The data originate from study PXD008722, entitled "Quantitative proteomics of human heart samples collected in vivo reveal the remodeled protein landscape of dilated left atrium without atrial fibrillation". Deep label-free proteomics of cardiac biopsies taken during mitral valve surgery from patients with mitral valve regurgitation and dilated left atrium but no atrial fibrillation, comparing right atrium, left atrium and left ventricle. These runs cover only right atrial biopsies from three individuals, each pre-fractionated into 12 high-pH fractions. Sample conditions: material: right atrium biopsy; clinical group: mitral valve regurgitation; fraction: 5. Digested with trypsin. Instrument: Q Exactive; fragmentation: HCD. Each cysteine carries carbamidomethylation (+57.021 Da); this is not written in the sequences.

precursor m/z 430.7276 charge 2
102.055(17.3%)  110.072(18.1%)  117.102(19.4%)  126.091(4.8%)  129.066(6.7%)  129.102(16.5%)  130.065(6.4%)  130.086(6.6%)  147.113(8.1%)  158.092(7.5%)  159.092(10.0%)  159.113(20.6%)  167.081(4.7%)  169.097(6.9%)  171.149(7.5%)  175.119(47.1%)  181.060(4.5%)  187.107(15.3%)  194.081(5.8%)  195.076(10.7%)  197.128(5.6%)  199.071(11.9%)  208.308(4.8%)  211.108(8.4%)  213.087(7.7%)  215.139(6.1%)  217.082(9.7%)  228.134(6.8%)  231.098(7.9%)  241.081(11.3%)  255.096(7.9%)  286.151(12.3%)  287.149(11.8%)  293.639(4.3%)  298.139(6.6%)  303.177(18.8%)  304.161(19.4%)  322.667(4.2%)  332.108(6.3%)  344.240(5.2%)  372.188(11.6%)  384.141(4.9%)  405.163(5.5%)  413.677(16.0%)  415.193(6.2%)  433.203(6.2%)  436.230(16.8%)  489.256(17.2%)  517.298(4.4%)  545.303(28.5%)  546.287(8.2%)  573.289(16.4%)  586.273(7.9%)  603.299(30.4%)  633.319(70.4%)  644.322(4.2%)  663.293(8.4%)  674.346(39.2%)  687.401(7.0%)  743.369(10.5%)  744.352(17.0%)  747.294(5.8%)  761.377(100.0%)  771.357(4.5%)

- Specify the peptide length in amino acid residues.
  Residue count: 7.

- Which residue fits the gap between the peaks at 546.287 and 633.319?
  The gap is 87.032, which matches serine (S), residue mass 87.032.

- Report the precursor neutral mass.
  859.441 Da, which is the difference m/z − 1.00728 multiplied by 2.

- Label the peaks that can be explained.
  imm. E = 102.055, y(1)-NH3 = 158.092, y(1) = 175.119, b(2)-NH3 = 211.108, b(2) = 228.134, y(2)-H2O = 286.151, b(3)-NH3 = 298.139, y(2) = 304.161, y(6)-H2O 2+ = 372.188, y(3)-H2O = 415.193, y(3) = 433.203, y(4) = 546.287, y(5) = 633.319, y(6)-H2O = 743.369, y(6)-NH3 = 744.352, y(6) = 761.377

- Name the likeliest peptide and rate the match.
  VQSLEER
Estimated confidence: very strong

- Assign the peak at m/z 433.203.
  m/z 433.203 is labelled y(3), which refers to the last 3 residues (EER), charge 1+.

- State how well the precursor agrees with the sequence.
  Taking 430.7272 as the calculated m/z, the error equals +0.8 ppm.

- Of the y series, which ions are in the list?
  y1, y2, y3, y4, y5 and y6.